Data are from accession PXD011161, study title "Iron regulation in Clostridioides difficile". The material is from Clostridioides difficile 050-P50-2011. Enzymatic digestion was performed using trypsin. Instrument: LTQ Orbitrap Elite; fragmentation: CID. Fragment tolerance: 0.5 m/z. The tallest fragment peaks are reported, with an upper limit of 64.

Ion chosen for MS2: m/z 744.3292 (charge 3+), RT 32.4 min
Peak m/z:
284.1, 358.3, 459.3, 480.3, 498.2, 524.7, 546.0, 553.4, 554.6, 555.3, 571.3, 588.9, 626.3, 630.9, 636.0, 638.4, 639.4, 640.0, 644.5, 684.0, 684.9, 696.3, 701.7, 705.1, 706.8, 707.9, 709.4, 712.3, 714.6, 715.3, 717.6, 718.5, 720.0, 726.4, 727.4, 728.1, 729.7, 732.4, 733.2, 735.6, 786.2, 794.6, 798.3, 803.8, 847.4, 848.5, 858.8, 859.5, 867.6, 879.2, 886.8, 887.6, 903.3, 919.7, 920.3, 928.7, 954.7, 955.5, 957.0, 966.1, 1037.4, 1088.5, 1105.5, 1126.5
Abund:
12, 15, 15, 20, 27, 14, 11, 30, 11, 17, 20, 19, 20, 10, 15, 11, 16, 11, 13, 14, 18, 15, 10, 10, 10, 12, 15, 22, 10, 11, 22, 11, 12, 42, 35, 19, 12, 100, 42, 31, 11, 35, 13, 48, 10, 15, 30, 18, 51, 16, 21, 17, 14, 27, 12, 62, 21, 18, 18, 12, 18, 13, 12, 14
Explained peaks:
358.3 y3
459.3 y4
732.4 y7
847.4 y8
1105.5 y11
553.4 y11++
588.9 y12++
639.4 y13++
717.6 y15++
803.8 y17++
867.6 y18++
498.2 b5
626.3 b6
798.3 b8
1126.5 b12
636.0 b14++
794.6 y17-H2O++
284.1 b3-H2O
480.3 b5-H2O
928.7 b20-H2O++
Peptide: EGDPVQGDGVTAGSNN(+0.98)GDTTPNK
Estimated confidence: 0.90
Matched intensity: 43%
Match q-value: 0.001
Residues the ladder does not order: E1-V5, G7-D8, G9-V10, G13-S14, G17-T19, P21-K23